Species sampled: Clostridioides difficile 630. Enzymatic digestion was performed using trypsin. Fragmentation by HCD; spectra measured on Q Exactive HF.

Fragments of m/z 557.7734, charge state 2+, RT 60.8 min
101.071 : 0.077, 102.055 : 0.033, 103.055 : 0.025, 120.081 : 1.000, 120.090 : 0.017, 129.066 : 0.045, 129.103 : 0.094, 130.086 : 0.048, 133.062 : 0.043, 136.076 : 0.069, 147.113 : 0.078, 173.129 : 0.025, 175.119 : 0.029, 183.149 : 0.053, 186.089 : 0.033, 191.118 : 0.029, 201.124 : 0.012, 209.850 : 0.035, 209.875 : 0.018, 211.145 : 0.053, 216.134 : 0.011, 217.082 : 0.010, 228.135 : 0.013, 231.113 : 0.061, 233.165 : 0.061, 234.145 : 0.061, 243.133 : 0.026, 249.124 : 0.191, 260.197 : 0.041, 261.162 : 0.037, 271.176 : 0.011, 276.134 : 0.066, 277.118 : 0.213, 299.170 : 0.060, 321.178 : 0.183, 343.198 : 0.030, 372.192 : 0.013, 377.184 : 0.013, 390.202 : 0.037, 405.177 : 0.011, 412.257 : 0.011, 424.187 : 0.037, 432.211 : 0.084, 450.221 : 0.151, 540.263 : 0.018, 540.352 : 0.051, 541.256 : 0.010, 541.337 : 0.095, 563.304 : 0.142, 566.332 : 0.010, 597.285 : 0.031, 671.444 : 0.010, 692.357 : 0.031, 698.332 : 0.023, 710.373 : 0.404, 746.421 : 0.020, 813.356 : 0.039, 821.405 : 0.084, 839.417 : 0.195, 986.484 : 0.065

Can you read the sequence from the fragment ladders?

The precursor, m/z 557.7734 with charge state 2+, has neutral mass 1113.532 Da.

y series (read from the C-terminus; start 19.018, water plus a proton):
y1 147.113: +128.095 = K
y2 234.145: +87.032 = S
y3 321.178: +87.033 = S
y4 450.221: +129.043 = E
y5 563.304: +113.083 = L/I
y6 710.373: +147.069 = F
y7 839.417: +129.044 = E
y8 986.484: +147.067 = F
From the last y ion up to MH+: 128.06 = possibly Q, or A + G

Stepping through the b ions from the N-terminus, beginning from a proton (1.007):
b ion 129.066: +128.059 = possibly Q, or A + G
b ion 276.134: +147.068 = F
b ion 405.177: +129.043 = E

These singly charged ions give only part of the sequence: [128.059 Da]FEFLESSK. L stands for leucine or isoleucine, which have the same mass.

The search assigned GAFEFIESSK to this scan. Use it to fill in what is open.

GA weighs 128.059, for the gap of 128.059.
Whole peptide: calculated 1113.534 Da, measured 1113.532.

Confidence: high
Peak labels: 101.071: a2 | 102.055: imm. E | 120.081: imm. F | 129.066: b2 | 129.103: y1-H2O | 130.086: y1-NH3 | 147.113: y1 | 216.134: y2-H2O | 217.082: ES internal | 233.165: FI-CO internal | 234.145: y2 | 243.133: IE internal | 249.124: FE-CO internal | 261.162: FI internal | 276.134: b3 | 277.118: FE internal | 321.178: y3 | 372.192: EFI-H2O internal | 377.184: a4 | 390.202: EFI internal | 405.177: b4 | 424.187: FEF internal | 432.211: y4-H2O | 450.221: y4 | 563.304: y5 | 692.357: y6-H2O | 710.373: y6 | 821.405: y7-H2O | 839.417: y7 | 986.484: y8